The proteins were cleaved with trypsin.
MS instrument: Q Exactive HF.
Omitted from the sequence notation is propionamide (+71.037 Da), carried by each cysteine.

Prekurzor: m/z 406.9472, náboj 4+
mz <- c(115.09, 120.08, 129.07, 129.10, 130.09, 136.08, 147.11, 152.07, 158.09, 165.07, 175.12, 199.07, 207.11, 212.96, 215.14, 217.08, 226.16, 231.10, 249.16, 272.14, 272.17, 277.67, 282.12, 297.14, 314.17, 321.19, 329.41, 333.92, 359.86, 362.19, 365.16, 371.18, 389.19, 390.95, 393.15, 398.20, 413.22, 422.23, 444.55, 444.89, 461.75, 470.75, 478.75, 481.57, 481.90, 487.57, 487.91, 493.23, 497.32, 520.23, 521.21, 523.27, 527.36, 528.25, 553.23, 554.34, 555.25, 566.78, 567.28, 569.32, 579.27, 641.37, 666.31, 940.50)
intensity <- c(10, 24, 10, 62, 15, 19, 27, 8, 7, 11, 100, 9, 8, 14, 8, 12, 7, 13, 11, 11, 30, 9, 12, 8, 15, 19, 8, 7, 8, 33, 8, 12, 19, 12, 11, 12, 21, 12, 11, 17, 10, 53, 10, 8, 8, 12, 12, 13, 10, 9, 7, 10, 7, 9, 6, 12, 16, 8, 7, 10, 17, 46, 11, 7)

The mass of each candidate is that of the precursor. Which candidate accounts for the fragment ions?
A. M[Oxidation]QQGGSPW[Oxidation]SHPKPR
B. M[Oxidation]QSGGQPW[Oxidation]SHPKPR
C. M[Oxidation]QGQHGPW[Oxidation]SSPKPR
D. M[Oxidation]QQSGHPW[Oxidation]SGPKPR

Answer D: M[Oxidation]QQSGHPW[Oxidation]SGPKPR.

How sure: 0.85
Annotation:
175.12 y1
470.75 y8(2+)
641.37 y6
272.17 y2
413.22 y7-H2O(2+)
321.19 y6(2+)
314.17 y8(3+)
390.95 parent-CH4SO(4+)
422.23 y7(2+)
554.34 y5
282.12 internal SGH
249.16 y4(2+)
461.75 y8-H2O(2+)
497.32 y4
277.67 y5(2+)
359.86 y9(3+)
940.50 y8
158.09 y1-NH3